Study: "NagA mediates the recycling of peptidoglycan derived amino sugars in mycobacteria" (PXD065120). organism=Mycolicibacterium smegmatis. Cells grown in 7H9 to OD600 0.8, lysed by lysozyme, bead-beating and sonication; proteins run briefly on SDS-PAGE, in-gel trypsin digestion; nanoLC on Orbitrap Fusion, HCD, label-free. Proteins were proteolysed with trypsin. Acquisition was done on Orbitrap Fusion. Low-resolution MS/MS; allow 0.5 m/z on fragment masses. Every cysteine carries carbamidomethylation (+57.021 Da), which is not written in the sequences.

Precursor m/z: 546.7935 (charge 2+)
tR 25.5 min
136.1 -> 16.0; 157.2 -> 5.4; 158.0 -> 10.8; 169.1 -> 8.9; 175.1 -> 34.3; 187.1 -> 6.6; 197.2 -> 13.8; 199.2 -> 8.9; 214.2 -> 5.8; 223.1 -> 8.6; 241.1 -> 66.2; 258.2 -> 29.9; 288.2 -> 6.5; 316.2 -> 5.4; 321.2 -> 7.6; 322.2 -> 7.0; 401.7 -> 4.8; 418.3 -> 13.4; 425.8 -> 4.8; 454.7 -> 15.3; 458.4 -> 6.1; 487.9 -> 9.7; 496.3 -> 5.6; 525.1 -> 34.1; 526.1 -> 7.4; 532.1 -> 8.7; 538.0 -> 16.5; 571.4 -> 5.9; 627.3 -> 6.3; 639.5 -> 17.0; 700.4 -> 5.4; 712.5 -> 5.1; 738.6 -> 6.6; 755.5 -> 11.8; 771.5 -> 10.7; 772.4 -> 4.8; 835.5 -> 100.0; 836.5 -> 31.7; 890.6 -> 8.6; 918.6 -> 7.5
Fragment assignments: 175.1 [y1], 458.4 [y4], 571.4 [y5], 700.4 [y6], 771.5 [y7], 454.7 [y8²⁺], 918.6 [b9], 158.0 [y1-NH3], 890.6 [a9 or y8-H2O], 538.0 [precursor-H2O²⁺], 772.4 [y7 13C]
Rank 1: AIHAELGPER (0.99)
Modifications: none
Monoisotopic mass: 1091.5724 Da
Mass error: +0.1 ppm
Explained intensity: 21%
From protein: Phosphoglycolate phosphatase, chromosomal (MSMEG_4183, A0QZX4)
Stretches of unproven order: A1-I2, G7-E9